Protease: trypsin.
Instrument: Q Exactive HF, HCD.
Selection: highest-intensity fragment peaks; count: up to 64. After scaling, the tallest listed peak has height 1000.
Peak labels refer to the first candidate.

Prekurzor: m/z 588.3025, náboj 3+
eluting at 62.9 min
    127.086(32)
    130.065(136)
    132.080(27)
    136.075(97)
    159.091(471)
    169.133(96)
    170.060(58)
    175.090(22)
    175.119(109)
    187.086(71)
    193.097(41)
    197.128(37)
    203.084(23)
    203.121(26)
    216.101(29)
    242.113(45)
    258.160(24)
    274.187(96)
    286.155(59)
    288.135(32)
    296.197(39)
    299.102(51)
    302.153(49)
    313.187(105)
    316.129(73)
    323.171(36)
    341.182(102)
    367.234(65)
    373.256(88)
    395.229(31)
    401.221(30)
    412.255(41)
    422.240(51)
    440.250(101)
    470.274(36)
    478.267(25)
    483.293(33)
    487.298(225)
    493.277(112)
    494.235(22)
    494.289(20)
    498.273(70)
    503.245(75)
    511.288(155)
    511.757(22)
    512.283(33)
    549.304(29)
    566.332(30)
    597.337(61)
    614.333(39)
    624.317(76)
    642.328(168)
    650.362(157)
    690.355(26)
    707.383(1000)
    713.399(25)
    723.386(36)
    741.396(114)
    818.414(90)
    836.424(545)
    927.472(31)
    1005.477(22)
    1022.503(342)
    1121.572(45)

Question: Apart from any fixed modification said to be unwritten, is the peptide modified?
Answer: None to report.

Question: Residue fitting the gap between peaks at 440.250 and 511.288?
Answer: The gap is 71.038, which matches alanine (A), residue mass 71.037.

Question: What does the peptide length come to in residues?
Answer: Residues: 16.

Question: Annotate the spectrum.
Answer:
- 175.119: y1
- 274.187: y2
- 373.256: y3
- 487.298: y4
- 650.362: y5
- 707.383: y6
- 836.424: y7
- 1022.503: y8
- 511.757: y8²⁺
- 1121.572: y9
- 242.113: b3
- 341.182: b4
- 440.250: b5
- 511.288: b6
- 642.328: b7
- 741.396: b8
- 927.472: b9
- 470.274: y4-NH3
- 690.355: y6-NH3
- 818.414: y7-H2O
- 1005.477: y8-NH3
- 503.245: y8-NH3²⁺
- 323.171: b4-H2O
- 422.240: b5-H2O
- 493.277: b6-H2O
- 624.317: b7-H2O
- 723.386: b8-H2O
- 313.187: a4
- 412.255: a5
- 483.293: a6
- 614.333: a7
- 713.399: a8
- 169.133: int. PV-CO
- 175.090: int. AM-CO
- 197.128: int. PV
- 203.084: int. AM
- 258.160: int. VW-CO
- 286.155: int. VW
- 288.135: int. WE-CO
- 296.197: int. PVV
- 302.153: int. VAM
- 316.129: int. WE
- 367.234: int. PVVA
- 401.221: int. VVAM
- 498.273: int. PVVAM
- 136.075: imm. Y
- 159.091: imm. W

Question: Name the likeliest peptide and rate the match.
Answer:
1. SGPVVAMVWEGYNVVR (99%)

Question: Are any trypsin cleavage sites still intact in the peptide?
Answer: None present.

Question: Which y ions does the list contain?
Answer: y1, y2, y3, y4, y5, y6, y7, y8 and y9.